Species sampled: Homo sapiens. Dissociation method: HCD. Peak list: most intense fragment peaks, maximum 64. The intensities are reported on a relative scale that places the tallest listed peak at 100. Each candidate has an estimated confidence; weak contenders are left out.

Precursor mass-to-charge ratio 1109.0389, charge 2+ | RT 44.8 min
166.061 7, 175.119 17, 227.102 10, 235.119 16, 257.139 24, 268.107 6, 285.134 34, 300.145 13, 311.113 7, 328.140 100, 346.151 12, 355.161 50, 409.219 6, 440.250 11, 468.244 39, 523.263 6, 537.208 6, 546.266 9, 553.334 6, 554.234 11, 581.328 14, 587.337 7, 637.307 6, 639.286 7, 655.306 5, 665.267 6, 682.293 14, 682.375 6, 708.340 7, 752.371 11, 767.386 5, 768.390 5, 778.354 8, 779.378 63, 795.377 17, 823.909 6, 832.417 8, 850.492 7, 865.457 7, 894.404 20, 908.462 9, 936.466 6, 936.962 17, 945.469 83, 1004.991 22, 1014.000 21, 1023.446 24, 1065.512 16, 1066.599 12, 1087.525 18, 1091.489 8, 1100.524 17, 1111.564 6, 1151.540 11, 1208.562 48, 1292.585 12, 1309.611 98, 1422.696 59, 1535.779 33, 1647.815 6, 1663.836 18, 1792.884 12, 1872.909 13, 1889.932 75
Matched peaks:
328.14  b2
1309.61  y12
945.47  y17^2+
1889.93  y17
779.38  y7
1422.70  y13
355.16  internal PEQ
1208.56  y11
468.24  internal PEQL
1535.78  y14
1023.45  y9
1004.99  y18-H2O^2+
1014.00  y18^2+
894.40  y8
1663.84  y15
936.96  y17-NH3^2+
1100.52  precursor-NH3^2+
795.38  b6
175.12  y1
235.12  internal HP
581.33  internal PEQLI
682.29  b5
300.15  a2
1872.91  y17-NH3
1792.88  y16
1292.59  y12-NH3
554.23  b4
1151.54  y10
227.10  internal PE
908.46  b7
832.42  y15^2+
778.35  b6-NH3
708.34  y6
637.31  y5
523.26  y4
682.38  internal PEQLIT
823.91  y15-NH3^2+
936.47  y17-H2O^2+
665.27  b5-NH3
409.22  y3
655.31  y12^2+
768.39  y14^2+
767.39  a6
Candidate: (+43.01)-FHPEQLITGKEDAANNYAR
Posterior probability: 0.99
Mods: carbamylation on the N-terminus | Precursor error: +1.0 ppm | Share of listed intensity explained: 82% | Observed mass: 2216.063 Da | Residues whose order the peaks leave open: Y17-A18